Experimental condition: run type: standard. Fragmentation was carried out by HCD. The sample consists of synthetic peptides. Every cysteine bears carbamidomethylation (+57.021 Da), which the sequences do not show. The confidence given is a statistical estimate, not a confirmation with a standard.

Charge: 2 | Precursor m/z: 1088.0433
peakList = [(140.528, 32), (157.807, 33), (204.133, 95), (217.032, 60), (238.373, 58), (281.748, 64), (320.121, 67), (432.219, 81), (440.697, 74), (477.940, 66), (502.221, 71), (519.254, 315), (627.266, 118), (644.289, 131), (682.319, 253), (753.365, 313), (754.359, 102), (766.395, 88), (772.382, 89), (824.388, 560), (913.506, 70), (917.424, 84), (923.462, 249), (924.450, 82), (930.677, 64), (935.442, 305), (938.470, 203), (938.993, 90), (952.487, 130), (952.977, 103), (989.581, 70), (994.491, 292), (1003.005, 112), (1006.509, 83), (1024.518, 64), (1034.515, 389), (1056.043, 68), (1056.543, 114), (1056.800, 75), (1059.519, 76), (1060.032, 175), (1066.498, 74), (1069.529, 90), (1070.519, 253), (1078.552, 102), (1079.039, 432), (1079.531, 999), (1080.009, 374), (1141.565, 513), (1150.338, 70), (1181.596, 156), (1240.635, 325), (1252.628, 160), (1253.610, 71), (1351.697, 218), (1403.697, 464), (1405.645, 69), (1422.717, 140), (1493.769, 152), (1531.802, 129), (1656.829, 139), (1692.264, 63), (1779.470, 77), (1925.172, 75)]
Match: GLETNEKYVFAVAAYSNNGK [near certain]
Mods: none
Chemical formula: C97H147N25O32
Calculated monoisotopic mass: 2174.0644 Da
Mass error: +3.5 ppm
Bond coverage: 15 of 19
Order not shown by the fragments: T4-E6, G19-K20
Assigned peaks: 204.133 y2, 432.219 y4, 519.254 y5, 682.319 y6, 753.365 y7, 824.388 y8, 923.462 y9, 994.491 y10, 1141.565 y11, 1240.635 y12, 1403.697 y13, 1531.802 y14, 766.395 y14(2+), 938.470 y17(2+), 1003.005 y18(2+), 1059.519 y19(2+), 644.289 b6, 772.382 b7, 935.442 b8, 1034.515 b9, 1181.596 b10, 1252.628 b11, 1351.697 b12, 1422.717 b13, 1493.769 b14, 1656.829 b15, 502.221 y5-17, 627.266 b6-17, 754.359 b7-18, 917.424 b8-18, 1079.039 precursor-18(2+), 1079.531 precursor-17(2+)